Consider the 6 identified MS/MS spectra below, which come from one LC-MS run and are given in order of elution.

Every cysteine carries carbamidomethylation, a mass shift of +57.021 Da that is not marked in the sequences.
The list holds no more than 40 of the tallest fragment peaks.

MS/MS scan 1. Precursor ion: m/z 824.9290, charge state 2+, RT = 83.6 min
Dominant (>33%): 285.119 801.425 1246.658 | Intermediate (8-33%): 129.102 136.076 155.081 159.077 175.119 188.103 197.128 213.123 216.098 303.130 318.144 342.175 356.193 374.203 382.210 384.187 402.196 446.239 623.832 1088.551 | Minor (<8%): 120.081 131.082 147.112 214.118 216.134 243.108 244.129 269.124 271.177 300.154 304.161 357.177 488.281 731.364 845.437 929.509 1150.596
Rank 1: SASGVPGYKPTLWER at M+1
P(correct): 0.98
Explained intensity: 69%
Protein's organism: Taeniopygia guttata
Residues the ladder does not order: S1-A2, S3-G4, P6-K9, P10-W13
Ions assigned: y(1) = 175.119, y(2) = 304.161, y(6) = 801.425, y(10) = 1246.658, y(10)(2+) = 623.832, b(2) = 159.077, b(4) = 303.130, b(5) = 402.196, b(4)-H2O = 285.119, b(5)-H2O = 384.187, a(2) = 131.082, a(5) = 374.203, internal PG = 155.081, internal VP = 197.128, internal ASG = 216.098, internal SGV = 244.129, internal PGY = 318.144, internal PGYK = 446.239, Imm-Y = 136.076

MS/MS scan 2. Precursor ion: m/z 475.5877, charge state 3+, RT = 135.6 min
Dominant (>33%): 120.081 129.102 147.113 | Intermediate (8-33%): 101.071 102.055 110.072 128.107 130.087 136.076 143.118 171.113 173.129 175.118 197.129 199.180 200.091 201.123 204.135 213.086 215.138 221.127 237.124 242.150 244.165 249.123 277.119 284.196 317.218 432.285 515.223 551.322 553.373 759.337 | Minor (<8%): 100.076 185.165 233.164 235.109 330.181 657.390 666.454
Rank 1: DRNEPFIFSLGK at M+2
P(correct): 0.99
Explained intensity: 40%
Protein's organism: Taeniopygia guttata
Residues the ladder does not order: D1-E4, P5-F6, F8-S9
Ions assigned: y(1) = 147.113, y(2) = 204.135, y(3) = 317.218, y(5) = 551.322, b(4) = 515.223, b(6) = 759.337, y(1)-H2O = 129.102, y(1)-NH3 = 130.087, Imm-E = 102.055, Imm-F = 120.081

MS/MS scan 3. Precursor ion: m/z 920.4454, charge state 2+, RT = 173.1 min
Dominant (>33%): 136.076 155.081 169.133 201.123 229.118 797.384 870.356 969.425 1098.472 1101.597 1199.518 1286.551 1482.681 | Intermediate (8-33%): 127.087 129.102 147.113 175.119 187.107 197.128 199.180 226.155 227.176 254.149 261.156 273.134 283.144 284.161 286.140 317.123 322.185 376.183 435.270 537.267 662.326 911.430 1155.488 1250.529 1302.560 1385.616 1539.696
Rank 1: VSLGPVSTEVCCDIFR at M+1
P(correct): 0.99
Explained intensity: 43%
Protein's organism: Taeniopygia guttata
Residues the ladder does not order: V1-S2, C11-D13
Ions assigned: y(1) = 175.119, y(2) = 322.185, y(3) = 435.270, y(6) = 870.356, y(7) = 969.425, y(8) = 1098.472, y(9) = 1199.518, y(10) = 1286.551, y(11) = 1385.616, y(12) = 1482.681, y(13) = 1539.696, b(2) = 187.107, prec-NH3(2+) = 911.430, internal GPV = 254.149, internal PVS = 284.161

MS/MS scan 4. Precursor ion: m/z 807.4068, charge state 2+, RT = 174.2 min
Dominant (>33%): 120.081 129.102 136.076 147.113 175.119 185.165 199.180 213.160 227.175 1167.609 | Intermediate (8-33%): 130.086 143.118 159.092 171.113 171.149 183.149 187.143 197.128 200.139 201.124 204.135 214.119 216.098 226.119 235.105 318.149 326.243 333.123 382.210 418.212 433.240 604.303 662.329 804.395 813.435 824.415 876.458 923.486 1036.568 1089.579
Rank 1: GAM(ox)GIMLVYDITNAK at M+1
P(correct): 0.99
Explained intensity: 38%
Residues the ladder does not order: G1-G4, Y9-I11, T12-A14
Ions assigned: y(1) = 147.113, y(4) = 433.240, y(7) = 824.415, y(8) = 923.486, y(9) = 1036.568, y(10) = 1167.609, b(4) = 333.123, y(1)-H2O = 129.102, y(1)-NH3 = 130.086, y(2)-H2O = 200.139, y(2)-NH3 = 201.124, b(5)-CH4SO = 382.210, internal M(ox)GI = 318.149, Imm-Y = 136.076

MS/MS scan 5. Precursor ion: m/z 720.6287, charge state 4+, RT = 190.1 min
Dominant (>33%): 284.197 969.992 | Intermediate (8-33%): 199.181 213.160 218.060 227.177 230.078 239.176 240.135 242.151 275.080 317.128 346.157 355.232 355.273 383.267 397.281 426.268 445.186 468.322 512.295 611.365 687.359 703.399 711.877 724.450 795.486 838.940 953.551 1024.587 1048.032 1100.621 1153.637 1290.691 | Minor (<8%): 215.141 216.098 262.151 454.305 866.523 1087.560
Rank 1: VALVLAGCGVFDGSEIHEASAALVHLSR at M+1
P(correct): 0.98
Explained intensity: 69%
Protein's organism: Taeniopygia guttata
Residues the ladder does not order: V1-L3, L5-C8, G9-V10, F11-D12, G13-I16, H25-L26, S27-R28
Ions assigned: y(2) = 262.151, y(4) = 512.295, y(5) = 611.365, y(6) = 724.450, y(6)(3+) = 242.151, y(7) = 795.486, y(8) = 866.523, y(9) = 953.551, y(10) = 1024.587, y(11) = 1153.637, y(12) = 1290.691, y(16)(2+) = 838.940, y(18)(2+) = 969.992, y(20)(2+) = 1048.032, b(3) = 284.197, b(4) = 383.267, a(4) = 355.273, internal LV = 213.160, internal GC = 218.060, internal GCG = 275.080, internal CGV = 317.128, internal AALV = 355.232, internal ALVL = 397.281

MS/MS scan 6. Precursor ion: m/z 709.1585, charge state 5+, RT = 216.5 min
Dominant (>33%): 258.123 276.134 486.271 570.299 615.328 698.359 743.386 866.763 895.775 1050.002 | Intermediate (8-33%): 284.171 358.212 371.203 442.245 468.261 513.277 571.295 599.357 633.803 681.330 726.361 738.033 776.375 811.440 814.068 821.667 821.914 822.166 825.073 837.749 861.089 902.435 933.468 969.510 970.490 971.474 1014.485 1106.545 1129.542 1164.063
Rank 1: WAPLFQLSSALDLASHWLHTHCSALQGAASHK at M+1
P(correct): 0.99
Explained intensity: 84%
Protein's organism: Taeniopygia guttata
Residues the ladder does not order: W1-A2, P3-L4, S15-H16, W17-T20, S23-A24, H31-K32
Ions assigned: y(2) = 284.171, y(3) = 371.203, y(4) = 442.245, y(5) = 513.277, y(6) = 570.299, y(7) = 698.359, y(8) = 811.440, y(10) = 969.510, y(11) = 1129.542, y(12)(2+) = 633.803, y(16)(2+) = 902.435, y(18)(2+) = 1014.485, y(19)(2+) = 1050.002, y(20)(2+) = 1106.545, y(20)(3+) = 738.033, y(21)(2+) = 1164.063, y(21)(3+) = 776.375, y(22)(3+) = 814.068, y(23)(3+) = 837.749, y(24)(3+) = 866.763, y(25)(3+) = 895.775, y(26)(3+) = 933.468, b(2) = 258.123, b(4) = 468.261, b(5) = 615.328, b(6) = 743.386, y(7)-NH3 = 681.330, b(6)-NH3 = 726.361, internal FQ = 276.134, internal PLF = 358.212, internal PLFQ = 486.271, internal PLFQL = 599.357

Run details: The origin of the sample is Taeniopygia guttata. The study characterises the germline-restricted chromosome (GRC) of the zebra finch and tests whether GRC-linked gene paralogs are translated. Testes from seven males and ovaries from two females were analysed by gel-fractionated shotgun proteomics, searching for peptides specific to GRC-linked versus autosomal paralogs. Gonads dounced in RIPA buffer, 150 µg protein run on NuPAGE gel, 4 molecular-weight fractions per sample, in-gel trypsin digestion, StageTip desalting; EASY-nLC 1200 C18 215-min gradient, Q Exactive HF Top20 DDA, MaxQuant LFQ. Experimental condition: run type: fraction series; extract: RIPA buffer protein extract, SDS-PAGE in-gel tryptic digest. Digestion: trypsin. The method of fragmentation was HCD.